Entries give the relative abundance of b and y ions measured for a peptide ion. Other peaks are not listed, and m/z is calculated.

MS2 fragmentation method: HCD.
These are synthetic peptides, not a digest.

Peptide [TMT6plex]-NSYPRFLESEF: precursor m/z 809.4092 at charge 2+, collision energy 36
(166.086; 13) y1
(295.129; 2) y2
(344.213; 29) b1
(382.161; 2) y3
(424.235; 24) b5^2
(431.245; 34) b2
(497.769; 8) b6^2
(511.203; 1) y4
(554.311; 9) b7^2
(594.308; 100) b3
(618.832; 51) b8^2
(662.348; 17) b9^2
(691.361; 4) b4
(726.870; 49) b10^2
(771.356; 2) y6
(847.462; 3) b5
(927.457; 4) y7
(994.531; 2) b6
(1024.510; 41) y8
(1107.615; 2) b7
(1187.573; 18) y9
(1236.657; 7) b8
(1274.605; 28) y10
(1323.689; 3) b9
(1452.732; 2) b10

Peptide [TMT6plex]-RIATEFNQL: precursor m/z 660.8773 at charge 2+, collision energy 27
(132.102; 1) y1
(260.160; 7) y2
(336.224; 1) b4^2
(374.203; 4) y3
(386.271; 3) b1
(400.745; 10) b5^2
(474.279; 4) b6^2
(499.355; 2) b2
(521.272; 2) y4
(531.301; 19) b7^2
(570.393; 3) b3
(595.330; 100) b8^2
(671.440; 3) b4
(751.362; 1) y6
(800.483; 6) b5
(947.551; 5) b6
(1061.594; 13) b7
(1189.653; 1) b8

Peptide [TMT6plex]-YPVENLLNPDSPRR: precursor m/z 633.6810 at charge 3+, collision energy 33
(175.119; 13) y1
(214.640; 4) y3^2
(258.156; 100) y4^2
(364.196; 16) y6^2
(393.234; 18) b1
(421.217; 9) y7^2
(428.273; 2) y3
(477.759; 5) y8^2
(515.305; 13) y4
(534.301; 2) y9^2
(589.355; 13) b3
(591.323; 7) y10^2
(630.332; 2) y5
(718.397; 13) b4
(727.385; 15) y6
(753.905; 16) y13^2
(832.440; 27) b5
(841.427; 9) y7
(862.962; 4) b13^2
(945.524; 13) b6
(954.512; 2) y8
(1058.608; 4) b7
(1172.651; 4) b8
(1384.731; 4) b10

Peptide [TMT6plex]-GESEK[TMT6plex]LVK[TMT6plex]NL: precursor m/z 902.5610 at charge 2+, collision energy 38
(287.192; 11) b1
(416.234; 37) b2
(495.287; 8) b5^2
(503.266; 12) b3
(551.829; 16) b6^2
(586.910; 26) y6^2
(601.363; 18) b7^2
(603.403; 61) y3
(632.309; 24) b4
(651.431; 4) y7^2
(694.948; 37) y8^2
(702.471; 36) y4
(759.469; 12) y9^2
(779.992; 94) b8^2
(815.555; 22) y5
(837.014; 100) b9^2
(989.567; 42) b5
(1102.651; 49) b6
(1172.813; 13) y6
(1201.719; 49) b7
(1388.888; 12) y8
(1517.930; 11) y9

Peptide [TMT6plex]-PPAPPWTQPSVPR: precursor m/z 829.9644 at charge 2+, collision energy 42
(175.119; 27) y1
(272.172; 41) y2
(327.223; 15) b1
(371.240; 10) y3
(424.276; 9) b2
(458.272; 5) y4
(495.313; 100) b3
(534.285; 3) y9^2
(555.325; 38) y5
(582.812; 9) y10^2
(683.383; 10) y6
(784.431; 10) y7
(970.510; 5) y8
(976.545; 8) b7
(1067.563; 16) y9
(1104.604; 10) b8
(1164.616; 33) y10
(1235.653; 8) y11
(1288.689; 5) b10
(1332.706; 30) y12

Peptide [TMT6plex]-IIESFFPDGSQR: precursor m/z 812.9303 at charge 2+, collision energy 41
(175.119; 27) y1
(303.178; 4) y2
(330.159; 4) y6^2
(343.254; 44) b1
(390.210; 3) y3
(447.231; 100) y4
(456.338; 17) b2
(562.258; 2) y5
(585.381; 22) b3
(659.311; 10) y6
(672.413; 26) b4
(806.379; 4) y7
(819.481; 16) b5
(953.448; 3) y8
(966.550; 8) b6
(1040.480; 10) y9
(1169.522; 5) y10
(1178.630; 2) b8
(1282.606; 8) y11

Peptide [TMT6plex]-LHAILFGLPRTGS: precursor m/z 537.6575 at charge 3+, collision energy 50
(240.660; 64) b2^2
(264.119; 1) y3
(276.179; 11) b3^2
(343.254; 82) b1
(420.220; 2) y4
(480.313; 100) b2
(517.273; 18) y5
(551.350; 50) b3
(630.357; 2) y6
(664.434; 6) b4
(687.378; 16) y7
(834.447; 10) y8
(947.531; 4) y9

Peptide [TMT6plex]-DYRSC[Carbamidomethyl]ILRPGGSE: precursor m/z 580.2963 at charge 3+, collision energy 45
(148.060; 43) y1
(235.092; 16) y2
(292.114; 3) y3
(332.684; 13) b3^2
(345.197; 100) b1
(349.135; 3) y4
(376.200; 4) b4^2
(446.188; 36) y5
(456.216; 26) b5^2
(508.260; 21) b2
(512.758; 13) b6^2
(569.300; 12) b7^2
(602.289; 9) y6
(697.846; 19) y12^2
(715.373; 19) y7
(751.394; 2) b4
(828.457; 8) y8
(988.488; 6) y9
(1075.520; 10) y10
(1137.592; 3) b7

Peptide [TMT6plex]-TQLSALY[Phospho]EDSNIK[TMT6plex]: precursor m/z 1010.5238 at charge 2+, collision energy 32
(331.218; 32) b1
(376.276; 100) y1
(459.276; 61) b2
(489.360; 25) y2
(572.361; 59) b3
(603.403; 14) y3
(659.393; 49) b4
(690.435; 97) y4
(730.430; 42) b5
(805.462; 19) y5
(843.514; 35) b6
(934.504; 17) y6
(1086.543; 13) b7
(1177.534; 17) y7
(1215.586; 10) b8
(1290.618; 14) y8
(1330.613; 38) b9
(1361.655; 17) y9
(1448.687; 26) y10
(1531.688; 10) b11
(1561.771; 9) y11
(1644.772; 12) b12

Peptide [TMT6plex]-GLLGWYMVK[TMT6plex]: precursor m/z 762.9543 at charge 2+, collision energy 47
(287.192; 100) b1
(376.276; 46) y1
(400.276; 82) b2
(475.344; 20) y2
(513.360; 42) b3
(570.381; 62) b4
(606.385; 12) y3
(756.461; 26) b5
(769.448; 10) y4
(919.524; 14) b6
(955.527; 2) y5
(1012.549; 2) y6
(1050.564; 3) b7

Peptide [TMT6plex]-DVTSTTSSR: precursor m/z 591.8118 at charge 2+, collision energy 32
(175.119; 78) y1
(345.197; 62) b1
(349.183; 19) y3
(444.266; 28) b2
(545.313; 23) b3
(551.278; 16) y5
(632.345; 33) b4
(638.310; 14) y6
(733.393; 41) b5
(739.358; 58) y7
(834.441; 42) b6
(838.427; 100) y8
(921.473; 42) b7
(1008.505; 41) b8